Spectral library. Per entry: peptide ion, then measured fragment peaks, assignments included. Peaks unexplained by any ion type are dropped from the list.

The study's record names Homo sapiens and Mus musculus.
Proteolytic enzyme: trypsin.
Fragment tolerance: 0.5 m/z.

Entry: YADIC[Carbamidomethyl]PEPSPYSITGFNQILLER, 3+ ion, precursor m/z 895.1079
<peaks>
m/z:1255.3 h:27 ann:b(22)^2;
m/z:1191.8 h:43 ann:y(10) iso1;
m/z:1190.7 h:70 ann:y(10);
m/z:1134.0 h:36 ann:b(20)^2;
m/z:1111.3 h:56 ann:y(19)^2;
m/z:1090.7 h:36 ann:y(9) iso1;
m/z:1089.6 h:66 ann:y(9);
m/z:1077.7 h:100 ann:b(19)^2;
m/z:1031.3 h:96 ann:y(18)^2;
m/z:1021.3 h:55 ann:b(18)^2;
m/z:918.3 h:67 ann:y(16)^2;
m/z:885.4 h:58 ann:y(7);
m/z:849.4 h:43 ann:b(7);
m/z:826.2 h:32 ann:y(14)^2;
m/z:643.5 h:35 ann:y(5);
m/z:624.3 h:16 ann:b(5) iso1;
m/z:623.4 h:34 ann:b(5);
m/z:530.4 h:44 ann:y(4);
m/z:463.2 h:18 ann:b(4);
m/z:417.3 h:47 ann:y(3)
</peaks>
Confidence: high, 99%